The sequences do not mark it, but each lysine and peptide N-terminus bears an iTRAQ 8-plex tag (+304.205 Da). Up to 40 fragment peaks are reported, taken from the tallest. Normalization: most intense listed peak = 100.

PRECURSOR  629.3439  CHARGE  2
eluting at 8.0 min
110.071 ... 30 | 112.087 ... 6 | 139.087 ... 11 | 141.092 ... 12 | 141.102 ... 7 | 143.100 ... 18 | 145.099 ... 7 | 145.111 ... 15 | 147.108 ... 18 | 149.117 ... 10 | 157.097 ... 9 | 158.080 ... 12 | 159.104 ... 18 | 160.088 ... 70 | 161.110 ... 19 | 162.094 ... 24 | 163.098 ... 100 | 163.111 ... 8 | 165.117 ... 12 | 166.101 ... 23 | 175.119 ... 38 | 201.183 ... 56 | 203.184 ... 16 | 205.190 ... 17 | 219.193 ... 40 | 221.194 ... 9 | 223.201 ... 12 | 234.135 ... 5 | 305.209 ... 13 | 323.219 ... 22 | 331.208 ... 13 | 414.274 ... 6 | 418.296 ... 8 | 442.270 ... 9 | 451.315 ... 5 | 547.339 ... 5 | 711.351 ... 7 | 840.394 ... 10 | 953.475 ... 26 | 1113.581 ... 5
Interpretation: LENHEGVR [fairly confident, 90%]
PTMs: only the fixed ones
Calculated monoisotopic mass: 1256.6780 Da
Stretches of unproven order: N3-E5, G6-V7
Fragment annotation: {"y1": 175.119, "H immonium": 110.071, "y3": 331.208, "y7": 840.394, "b1": 418.296, "y6": 711.351, "R-NH3 immonium": 112.087, "b2": 547.339}

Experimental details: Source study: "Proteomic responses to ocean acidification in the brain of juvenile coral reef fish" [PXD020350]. Sample source (organism): Acanthochromis polyacanthus. Whole brain proteins from AllPrep flow-through, acetone precipitated, urea lysis, trypsin digestion, Sep-Pak desalting, iTRAQ 8-plex labelling of pooled samples, SCX fractionation into 15 fractions, nanoLC-MS/MS on Q Exactive HF, positive mode, top-10 HCD, three technical replicates. Sample conditions: material: whole brain; time: juvenile, 5 weeks old; extract: protein, tryptic peptides, SCX fractionated; mixed channels: control and elevated CO2 (short-term, long-term, inter-generational) for sensitive and tolerant parental phenotypes. Enzyme used for proteolysis: trypsin. Spectra from Q Exactive HF.